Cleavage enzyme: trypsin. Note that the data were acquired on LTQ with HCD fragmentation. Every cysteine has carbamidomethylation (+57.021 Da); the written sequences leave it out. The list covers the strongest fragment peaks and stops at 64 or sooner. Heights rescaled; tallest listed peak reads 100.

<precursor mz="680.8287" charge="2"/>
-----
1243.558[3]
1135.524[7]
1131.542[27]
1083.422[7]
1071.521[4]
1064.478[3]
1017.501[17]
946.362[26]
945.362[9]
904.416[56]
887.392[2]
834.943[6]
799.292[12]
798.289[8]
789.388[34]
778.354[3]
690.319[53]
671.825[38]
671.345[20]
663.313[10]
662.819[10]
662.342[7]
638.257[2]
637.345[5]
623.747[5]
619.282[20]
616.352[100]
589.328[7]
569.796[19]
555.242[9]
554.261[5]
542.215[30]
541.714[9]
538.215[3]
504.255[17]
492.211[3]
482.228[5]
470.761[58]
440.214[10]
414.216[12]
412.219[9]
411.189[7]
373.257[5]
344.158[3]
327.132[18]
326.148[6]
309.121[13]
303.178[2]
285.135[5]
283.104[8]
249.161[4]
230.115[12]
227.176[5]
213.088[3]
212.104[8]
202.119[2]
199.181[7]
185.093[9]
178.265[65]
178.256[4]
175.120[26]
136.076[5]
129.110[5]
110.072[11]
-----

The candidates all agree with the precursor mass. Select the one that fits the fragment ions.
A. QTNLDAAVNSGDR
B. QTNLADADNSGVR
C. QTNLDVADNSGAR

Final answer: C, QTNLDVADNSGAR. For the b and y ions, the match counts are 8 for A, 6 for B and 12 for C.

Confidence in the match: 99%
Fragment matches: {"175.12": "y1", "202.12": "a2", "212.10": "b2-H2O", "213.09": "b2-NH3", "230.12": "b2", "303.18": "y3", "326.15": "b3-H2O", "327.13": "b3-NH3", "344.16": "b3", "440.21": "b4-NH3", "504.26": "y5", "554.26": "b5-H2O", "555.24": "b5-NH3", "619.28": "y6", "671.35": "b6", "671.83": "p-H2O^2+", "690.32": "y7", "789.39": "y8", "887.39": "y9-NH3", "904.42": "y9", "1017.50": "y10", "1131.54": "y11"}